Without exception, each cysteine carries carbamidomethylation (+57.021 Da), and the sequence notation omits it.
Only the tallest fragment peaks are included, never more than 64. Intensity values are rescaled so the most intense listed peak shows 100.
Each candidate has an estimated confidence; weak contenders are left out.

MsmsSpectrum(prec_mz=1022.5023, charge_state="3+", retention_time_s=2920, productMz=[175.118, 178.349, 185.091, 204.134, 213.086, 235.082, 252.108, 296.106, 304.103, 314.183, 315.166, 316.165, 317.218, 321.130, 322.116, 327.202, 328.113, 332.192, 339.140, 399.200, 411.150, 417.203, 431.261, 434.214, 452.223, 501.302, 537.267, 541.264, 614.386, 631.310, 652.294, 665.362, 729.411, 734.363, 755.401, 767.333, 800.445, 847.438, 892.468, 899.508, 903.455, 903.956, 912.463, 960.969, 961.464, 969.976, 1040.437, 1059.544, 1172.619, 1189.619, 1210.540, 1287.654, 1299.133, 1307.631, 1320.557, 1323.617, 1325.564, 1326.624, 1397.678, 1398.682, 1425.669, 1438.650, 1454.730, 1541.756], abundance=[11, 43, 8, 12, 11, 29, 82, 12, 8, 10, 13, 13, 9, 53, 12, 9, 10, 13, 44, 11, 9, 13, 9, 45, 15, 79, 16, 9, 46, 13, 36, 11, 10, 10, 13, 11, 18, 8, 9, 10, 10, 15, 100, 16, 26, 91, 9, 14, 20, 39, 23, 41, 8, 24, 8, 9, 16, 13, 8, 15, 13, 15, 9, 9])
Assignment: NHSIPFATVDAEELSGAHPAEVQSFVQGK - 0.90
Modified residues: none
Formula: C135H205N37O45
Precursor mass error: -1.3 ppm
Intensity explained: 35%
Bond coverage: 10 of 28
Precursor neutral mass: 3064.485 Da
Peak assignments:
| m/z | ion |
|---|---|
| 204.134 | y(2) |
| 235.082 | b(2)-NH3 |
| 252.108 | b(2) |
| 314.183 | y(3)-H2O |
| 315.166 | y(3)-NH3 |
| 316.165 | PFA internal |
| 321.130 | b(3)-H2O |
| 322.116 | b(3)-NH3 |
| 332.192 | y(3) |
| 339.140 | b(3) |
| 431.261 | y(4) |
| 434.214 | b(4)-H2O |
| 452.223 | b(4) |
| 631.310 | PFATVD internal |
| 665.362 | y(6) |
| 1189.619 | y(11) |
| 1299.133 | y(25)-NH3(2+) |
| 1307.631 | y(25)(2+) |
| 1398.682 | y(27)-H2O(2+) |
| 1454.730 | y(14) |
| 1541.756 | y(15) |

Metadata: Species: Arabidopsis thaliana. Label-free proteomics of Arabidopsis seedlings overexpressing AtYchF1 or AtRPS7 in their respective knockdown mutant backgrounds. Lines expressing interaction-deficient mutant forms are included to assess the functional significance of the YchF1–RPS7 interaction, with Columbia wild type as a control. Recorded for this sample: material: whole seedlings; time: 11 days old. The proteins were cleaved with trypsin. Instrument: Orbitrap Fusion Lumos, HCD.